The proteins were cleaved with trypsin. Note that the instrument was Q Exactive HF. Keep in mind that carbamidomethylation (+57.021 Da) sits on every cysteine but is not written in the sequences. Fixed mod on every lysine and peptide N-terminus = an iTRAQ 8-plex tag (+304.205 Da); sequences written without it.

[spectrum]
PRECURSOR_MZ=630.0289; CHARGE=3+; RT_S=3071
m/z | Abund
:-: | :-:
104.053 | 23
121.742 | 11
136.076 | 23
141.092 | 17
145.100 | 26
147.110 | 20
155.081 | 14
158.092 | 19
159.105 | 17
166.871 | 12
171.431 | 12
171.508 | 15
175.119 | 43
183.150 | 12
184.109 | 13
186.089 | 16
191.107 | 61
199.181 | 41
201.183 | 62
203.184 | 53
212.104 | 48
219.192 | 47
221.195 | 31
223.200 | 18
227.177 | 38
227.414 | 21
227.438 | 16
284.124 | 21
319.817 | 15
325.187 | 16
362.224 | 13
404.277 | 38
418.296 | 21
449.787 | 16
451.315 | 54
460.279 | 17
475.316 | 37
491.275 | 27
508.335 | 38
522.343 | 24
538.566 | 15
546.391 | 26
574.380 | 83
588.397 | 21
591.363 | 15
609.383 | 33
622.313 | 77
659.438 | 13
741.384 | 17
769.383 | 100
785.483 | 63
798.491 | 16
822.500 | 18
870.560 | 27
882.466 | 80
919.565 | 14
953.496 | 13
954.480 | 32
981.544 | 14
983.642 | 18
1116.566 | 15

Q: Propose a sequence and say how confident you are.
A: GEMFLVANLGTK
Confidence in the match: 0.98

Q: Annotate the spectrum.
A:
  104.053 immonium M
  451.315 y1
  491.275 b2
  609.383 y3
  622.313 b3
  741.384 a4
  769.383 b4
  882.466 b5
  981.544 b6

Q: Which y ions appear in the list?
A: y1 and y3.

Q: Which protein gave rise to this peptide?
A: Biotinidase (BTD, A0A452EP82), residues 156 to 167 (other genes whose proteins hold it: 2).

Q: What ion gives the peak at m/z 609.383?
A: At m/z 609.383: y3, corresponding to the last 3 residues (GTK), charge 1+.

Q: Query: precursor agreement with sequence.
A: Theoretical m/z = 630.0323, thus error = -5.3 ppm.